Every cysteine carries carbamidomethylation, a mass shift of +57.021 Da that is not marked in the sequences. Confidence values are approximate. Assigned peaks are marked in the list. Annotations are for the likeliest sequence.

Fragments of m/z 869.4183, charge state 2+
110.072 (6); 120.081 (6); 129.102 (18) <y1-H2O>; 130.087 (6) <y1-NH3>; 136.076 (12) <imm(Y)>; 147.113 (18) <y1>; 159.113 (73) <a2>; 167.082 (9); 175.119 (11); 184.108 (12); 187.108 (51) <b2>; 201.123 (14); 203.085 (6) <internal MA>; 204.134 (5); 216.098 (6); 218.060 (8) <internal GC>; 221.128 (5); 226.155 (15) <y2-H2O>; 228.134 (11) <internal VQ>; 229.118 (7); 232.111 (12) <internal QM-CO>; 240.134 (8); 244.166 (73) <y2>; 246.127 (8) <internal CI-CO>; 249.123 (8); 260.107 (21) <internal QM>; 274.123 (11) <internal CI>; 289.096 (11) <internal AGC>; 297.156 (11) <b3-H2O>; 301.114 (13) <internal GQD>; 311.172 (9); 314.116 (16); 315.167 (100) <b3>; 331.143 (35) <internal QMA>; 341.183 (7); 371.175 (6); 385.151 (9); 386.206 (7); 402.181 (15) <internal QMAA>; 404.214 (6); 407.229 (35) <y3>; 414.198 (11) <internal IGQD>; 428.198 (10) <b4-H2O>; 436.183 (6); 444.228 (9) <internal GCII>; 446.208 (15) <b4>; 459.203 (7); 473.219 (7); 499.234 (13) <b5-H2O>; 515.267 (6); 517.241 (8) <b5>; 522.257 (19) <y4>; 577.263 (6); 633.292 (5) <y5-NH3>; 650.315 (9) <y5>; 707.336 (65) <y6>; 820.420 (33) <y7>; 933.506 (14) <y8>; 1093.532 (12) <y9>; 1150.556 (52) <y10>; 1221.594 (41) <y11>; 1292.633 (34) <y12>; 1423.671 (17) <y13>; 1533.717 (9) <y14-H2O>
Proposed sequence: SVQMAAGCIIGQDYPK (99%)
PTMs: only the fixed ones
Elemental formula: C74H120N20O24S2
Precursor mass error: -0.3 ppm
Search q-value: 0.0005

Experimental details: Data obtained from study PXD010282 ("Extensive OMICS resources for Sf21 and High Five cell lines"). Species listed for the study: Spodoptera frugiperda and Trichoplusia ni. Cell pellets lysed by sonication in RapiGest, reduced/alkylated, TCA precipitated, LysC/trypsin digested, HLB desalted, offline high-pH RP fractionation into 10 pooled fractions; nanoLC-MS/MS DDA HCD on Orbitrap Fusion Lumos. Digestion was done with trypsin. Note that fragments of known charge are reported as if singly charged.